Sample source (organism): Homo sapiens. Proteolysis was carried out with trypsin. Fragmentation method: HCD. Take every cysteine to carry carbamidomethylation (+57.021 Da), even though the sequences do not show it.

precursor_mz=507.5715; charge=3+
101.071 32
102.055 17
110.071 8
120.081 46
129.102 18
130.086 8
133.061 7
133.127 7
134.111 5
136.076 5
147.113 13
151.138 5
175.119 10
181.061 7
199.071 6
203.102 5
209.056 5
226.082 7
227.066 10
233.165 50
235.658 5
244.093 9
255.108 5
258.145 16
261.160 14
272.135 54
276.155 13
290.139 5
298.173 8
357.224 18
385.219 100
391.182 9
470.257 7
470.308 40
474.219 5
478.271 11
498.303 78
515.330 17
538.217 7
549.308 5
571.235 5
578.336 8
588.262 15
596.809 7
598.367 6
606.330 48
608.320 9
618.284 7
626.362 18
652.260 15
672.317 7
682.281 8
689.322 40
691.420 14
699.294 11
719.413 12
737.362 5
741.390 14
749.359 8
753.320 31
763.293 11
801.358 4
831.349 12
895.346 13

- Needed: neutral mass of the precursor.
  1519.693 Da, i.e. (m/z − 1.00728) × 3.

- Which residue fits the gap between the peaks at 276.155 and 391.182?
  The difference is 115.027, which corresponds to aspartate (D), residue mass 115.027.

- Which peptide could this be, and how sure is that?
  1) RDLIQDQNM(ox)DEK	0.99

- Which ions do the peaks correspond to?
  {"y1": 147.113, "y2": 276.155, "y3": 391.182, "y4": 538.217, "y5": 652.260, "y7": 895.346, "b2": 272.135, "b3": 385.219, "b4": 498.303, "b5": 626.362, "b6": 741.390, "y1-H2O": 129.102, "y1-NH3": 130.086, "y2-H2O": 258.145, "y4-CH4SO": 474.219, "y5-CH4SO": 588.262, "y6-NH3": 763.293, "y7-CH4SO": 831.349, "b2-NH3": 255.108, "a3": 357.224, "a4": 470.308, "a5": 598.367, "int DLIQ": 470.257, "Imm-Q": 101.071, "Imm-E": 102.055}

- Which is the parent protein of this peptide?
  Pinin (PNN, Q9H307), residues 126 to 137.

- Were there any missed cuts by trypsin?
  Uncut after R1; total 1.